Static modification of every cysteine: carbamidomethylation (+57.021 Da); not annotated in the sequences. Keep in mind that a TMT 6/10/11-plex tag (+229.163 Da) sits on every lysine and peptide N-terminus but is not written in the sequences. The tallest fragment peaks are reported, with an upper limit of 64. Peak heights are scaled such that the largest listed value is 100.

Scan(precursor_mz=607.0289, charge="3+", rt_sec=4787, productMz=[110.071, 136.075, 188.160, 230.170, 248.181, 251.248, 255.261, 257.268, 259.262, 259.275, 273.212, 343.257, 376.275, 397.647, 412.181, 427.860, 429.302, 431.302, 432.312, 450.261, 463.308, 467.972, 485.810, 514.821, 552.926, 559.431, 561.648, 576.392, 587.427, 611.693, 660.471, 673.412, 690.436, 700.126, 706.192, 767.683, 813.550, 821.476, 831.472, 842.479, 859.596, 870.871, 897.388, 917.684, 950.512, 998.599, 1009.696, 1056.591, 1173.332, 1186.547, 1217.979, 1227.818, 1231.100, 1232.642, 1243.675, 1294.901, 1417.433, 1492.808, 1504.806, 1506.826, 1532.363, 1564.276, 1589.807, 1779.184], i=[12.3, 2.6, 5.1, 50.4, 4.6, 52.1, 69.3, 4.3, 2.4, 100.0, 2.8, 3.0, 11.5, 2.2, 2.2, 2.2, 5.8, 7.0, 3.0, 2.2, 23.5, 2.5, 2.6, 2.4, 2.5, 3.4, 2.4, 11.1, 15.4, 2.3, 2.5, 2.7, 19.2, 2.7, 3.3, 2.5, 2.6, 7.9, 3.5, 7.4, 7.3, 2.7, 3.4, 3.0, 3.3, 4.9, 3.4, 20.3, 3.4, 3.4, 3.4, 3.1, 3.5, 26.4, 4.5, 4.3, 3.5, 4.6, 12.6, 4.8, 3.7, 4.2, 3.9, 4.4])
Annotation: {"376.275": "y1", "463.308": "y2", "576.392": "y3", "690.436": "y4", "821.476": "y5", "950.512": "y6", "1232.642": "y9", "587.427": "b1", "998.599": "b5", "1243.675": "b7", "673.412": "y4-NH3", "559.431": "a1", "412.181": "int. PANE", "230.170": "tag ion"}
Sequence: KPANEMNLSK
Estimated probability: 0.99
Lower-ranked matches: -
Theoretical neutral mass: 1818.0642 Da; Mass error: +0.4 ppm; Bonds covered: 7 of 9; Protein match: Uncharacterized protein (AM593_08280, A0A3L5TT80); Protein positions: 116-125; Organism: Mytilus galloprovincialis; Precursor neutral mass: 1818.065 Da; Residues whose order the peaks leave open: P2-N4

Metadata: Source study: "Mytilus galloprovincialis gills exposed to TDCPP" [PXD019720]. Source organism: Mytilus galloprovincialis. Recorded for this sample: run type: fraction series; material: gills; mixed conditions: control, solvent control (acetone) and TDCPP 10 µg/L at 7 and 28 days; extract: high pH reversed-phase peptide fraction; fraction: fraction 7. The protease here was trypsin. These spectra were measured on LTQ Orbitrap Elite.